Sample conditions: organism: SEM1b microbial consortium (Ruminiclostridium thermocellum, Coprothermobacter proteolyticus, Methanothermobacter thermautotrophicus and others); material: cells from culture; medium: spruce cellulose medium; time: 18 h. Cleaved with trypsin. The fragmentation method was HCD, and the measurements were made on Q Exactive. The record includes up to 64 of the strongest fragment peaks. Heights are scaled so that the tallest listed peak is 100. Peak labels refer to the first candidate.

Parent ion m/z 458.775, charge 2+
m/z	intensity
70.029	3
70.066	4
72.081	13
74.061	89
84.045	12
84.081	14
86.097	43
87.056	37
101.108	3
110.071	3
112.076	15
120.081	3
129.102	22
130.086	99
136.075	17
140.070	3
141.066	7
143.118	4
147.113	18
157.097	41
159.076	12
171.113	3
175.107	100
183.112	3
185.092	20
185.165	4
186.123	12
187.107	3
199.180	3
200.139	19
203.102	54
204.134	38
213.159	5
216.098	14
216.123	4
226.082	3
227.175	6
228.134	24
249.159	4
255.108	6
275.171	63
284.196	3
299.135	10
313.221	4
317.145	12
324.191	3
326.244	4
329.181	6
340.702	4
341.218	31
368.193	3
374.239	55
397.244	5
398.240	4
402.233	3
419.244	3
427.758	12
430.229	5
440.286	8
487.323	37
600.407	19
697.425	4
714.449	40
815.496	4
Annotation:
- y1+, 147.11
- y2+, 204.13
- y3+, 275.17
- y4+, 374.24
- y5+, 487.32
- y6+, 600.41
- y7+, 714.45
- y8+, 815.50
- b2+, 203.10
- b3+, 317.15
- b4+, 430.23
- y1-H2O+, 129.10
- y1-NH3+, 130.09
- y2-H2O+, 186.12
- y2-NH3+, 187.11
- y7-NH3+, 697.43
- b2-H2O+, 185.09
- b3-H2O+, 299.14
- a1+, 74.06
- a2+, 175.11
- a4+, 402.23
- internal-VA-CO, 143.12
- internal-VA, 171.11
- internal-IV-CO, 185.17
- internal-LI-CO, 199.18
- internal-NL-CO, 200.14
- internal-IV, 213.16
- internal-TN, 216.10
- internal-LI, 227.18
- internal-NL, 228.13
- internal-IVA, 284.20
- internal-LIV, 326.24
- internal-TNL, 329.18
- internal-NLI, 341.22
- internal-NLIV, 440.29
- immonium V, 72.08
- immonium K-NH3, 84.08
- immonium L/I, 86.10
- immonium N, 87.06
- immonium K, 101.11
Putative IDs:
* TTNLIVAGK (0.99)
Modified residues: none; Cleavages seen: 8 of 8; Order taken from the database: none